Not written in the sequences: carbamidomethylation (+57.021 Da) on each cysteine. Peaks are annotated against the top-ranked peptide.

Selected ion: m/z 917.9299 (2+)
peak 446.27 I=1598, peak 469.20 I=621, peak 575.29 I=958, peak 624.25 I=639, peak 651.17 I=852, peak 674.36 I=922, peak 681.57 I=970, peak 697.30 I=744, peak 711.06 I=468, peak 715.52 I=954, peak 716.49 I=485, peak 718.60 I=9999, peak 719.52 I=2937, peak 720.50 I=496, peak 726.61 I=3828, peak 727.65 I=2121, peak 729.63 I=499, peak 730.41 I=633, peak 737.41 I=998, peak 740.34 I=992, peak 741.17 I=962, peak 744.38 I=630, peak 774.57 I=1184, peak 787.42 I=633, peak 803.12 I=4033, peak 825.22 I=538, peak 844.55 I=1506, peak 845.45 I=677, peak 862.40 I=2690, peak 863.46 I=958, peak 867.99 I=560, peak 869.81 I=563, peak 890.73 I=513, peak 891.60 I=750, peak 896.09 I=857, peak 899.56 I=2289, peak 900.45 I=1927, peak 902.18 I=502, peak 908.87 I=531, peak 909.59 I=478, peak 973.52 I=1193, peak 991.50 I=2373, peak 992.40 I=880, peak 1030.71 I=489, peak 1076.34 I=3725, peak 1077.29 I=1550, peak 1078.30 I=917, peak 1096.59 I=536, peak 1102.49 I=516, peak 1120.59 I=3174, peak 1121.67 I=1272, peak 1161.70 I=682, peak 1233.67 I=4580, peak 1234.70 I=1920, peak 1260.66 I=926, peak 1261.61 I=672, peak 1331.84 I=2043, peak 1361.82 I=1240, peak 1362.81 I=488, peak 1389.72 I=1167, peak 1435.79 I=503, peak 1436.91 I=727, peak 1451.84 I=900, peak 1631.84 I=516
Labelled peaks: y5 at 446.27, y6 +E at 575.29, y7 +V at 674.36, y9 +GM at 862.40, y10 +E at 991.50, y11 +E at 1120.59, y12 +L at 1233.67, y13 +K at 1361.82, y13²⁺ at 681.57, y14²⁺ +W at 774.57, y15²⁺ +G at 803.12, b6 at 715.52, b7 +E at 844.55, b8 +E at 973.52, b9 +G at 1030.71, b10 +M at 1161.70, b11 +V at 1260.66, b12 +E at 1389.72, b15 +GGQ at 1631.84, y8-H2O at 787.42, y11-H2O at 1102.49, b6-H2O at 697.30, b6 13C at 716.49, y9 13C at 863.46, y10 13C at 992.40, y11 13C at 1121.67, y12 13C at 1234.70, b11 13C at 1261.61, y13 13C at 1362.81
Best match: TEGWKLEEGMVEGGQGK (high)
PTMs: none
Formula: C78H123N21O28S
Monoisotopic mass: 1833.8567 Da
Error: -6.2 ppm
Share of listed intensity explained: 45%
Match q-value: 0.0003
Source protein: YqgF/RNase H-like domain-containing protein (CHLRE_09g409951v5, A0A2K3DFI9)
Species: Chlamydomonas reinhardtii

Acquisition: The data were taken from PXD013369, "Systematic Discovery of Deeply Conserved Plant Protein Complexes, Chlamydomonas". In terms of species, the sample is from Chlamydomonas reinhardtii. Conditions of this sample: run type: fraction series; strain: UTEX 2337 (cell wall-less); material: whole cells; extract: nuclear extract (CelLytic PN kit); method: size exclusion fractionation (BioSep-SEC-s4000), Orbitrap Fusion; fraction: 34. The enzyme used for digestion was trypsin. The fragment scans are low resolution (about ±0.5 m/z).